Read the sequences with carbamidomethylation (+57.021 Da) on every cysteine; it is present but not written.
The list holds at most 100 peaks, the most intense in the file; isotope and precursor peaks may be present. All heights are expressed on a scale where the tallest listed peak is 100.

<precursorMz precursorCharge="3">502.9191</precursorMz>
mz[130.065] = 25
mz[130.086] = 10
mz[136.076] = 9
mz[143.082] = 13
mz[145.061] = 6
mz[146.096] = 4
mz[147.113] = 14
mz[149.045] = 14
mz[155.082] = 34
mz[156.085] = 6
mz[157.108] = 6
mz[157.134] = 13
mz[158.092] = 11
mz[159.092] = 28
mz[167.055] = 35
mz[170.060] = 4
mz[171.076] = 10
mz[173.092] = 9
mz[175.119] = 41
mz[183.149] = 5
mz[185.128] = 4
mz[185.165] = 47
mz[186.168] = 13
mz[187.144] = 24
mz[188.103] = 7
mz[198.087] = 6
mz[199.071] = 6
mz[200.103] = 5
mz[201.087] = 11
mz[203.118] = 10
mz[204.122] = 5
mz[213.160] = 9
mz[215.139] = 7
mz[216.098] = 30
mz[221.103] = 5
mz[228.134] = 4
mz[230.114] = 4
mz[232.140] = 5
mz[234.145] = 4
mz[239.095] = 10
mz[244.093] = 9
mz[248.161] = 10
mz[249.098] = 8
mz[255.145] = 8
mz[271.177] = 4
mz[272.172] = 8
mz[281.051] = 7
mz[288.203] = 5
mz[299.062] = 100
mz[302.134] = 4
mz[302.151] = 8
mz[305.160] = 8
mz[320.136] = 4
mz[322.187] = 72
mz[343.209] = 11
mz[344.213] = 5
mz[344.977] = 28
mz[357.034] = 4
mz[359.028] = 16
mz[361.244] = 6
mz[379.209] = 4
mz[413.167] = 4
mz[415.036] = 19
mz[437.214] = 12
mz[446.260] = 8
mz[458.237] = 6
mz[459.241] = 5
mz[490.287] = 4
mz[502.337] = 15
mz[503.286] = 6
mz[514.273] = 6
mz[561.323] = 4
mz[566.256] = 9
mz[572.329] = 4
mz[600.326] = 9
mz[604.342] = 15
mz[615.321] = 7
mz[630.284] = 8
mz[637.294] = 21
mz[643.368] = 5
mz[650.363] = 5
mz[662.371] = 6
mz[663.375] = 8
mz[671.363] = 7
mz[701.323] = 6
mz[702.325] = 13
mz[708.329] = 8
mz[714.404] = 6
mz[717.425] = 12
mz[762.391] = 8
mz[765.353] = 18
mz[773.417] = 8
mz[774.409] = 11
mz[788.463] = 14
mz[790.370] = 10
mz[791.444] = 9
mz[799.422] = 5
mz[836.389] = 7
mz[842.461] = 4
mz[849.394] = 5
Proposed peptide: RKWEAAGAAEDFR
Confidence: 99%
Elemental formula: C66H99N21O20
Calculated mass: 1505.7375 Da
Error: -1.4 ppm
Share of listed intensity explained: 24%
Cleavages seen: 9 of 12
From protein: MHC class I antigen (Eqca-16, Q95480)
Protein's organism: Equus caballus
Observed mass: 1505.735 Da
Peak identities:
ion	m/z
y1-18	157.108
y1-17	158.092
immonium W	159.092
y1	175.119
internal AAG	200.103
y2-17	305.160
y2	322.187
y3	437.214
y4	566.256
a4	572.329
b4	600.326
y5	637.294
a5	643.368
b5	671.363
y6	708.329
y7	765.353
b7	799.422
y8	836.389
Looks chimeric with: LVQTAELTK, 2+, precursor 501.79. Ions: y1 147.113, b2 213.160, y2 248.161, y3 361.244, y4 490.287, y5 561.323, y6 662.371

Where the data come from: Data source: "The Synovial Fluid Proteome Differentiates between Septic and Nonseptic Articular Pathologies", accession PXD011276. Species: Equus caballus. Conditions of this sample: material: synovial fluid; health: healthy; collection: post mortem, abattoir; extract: ProteoMiner low-abundance protein enrichment, on-bead tryptic digest. Proteins were digested with trypsin. What were the spectra measured on? Q Exactive.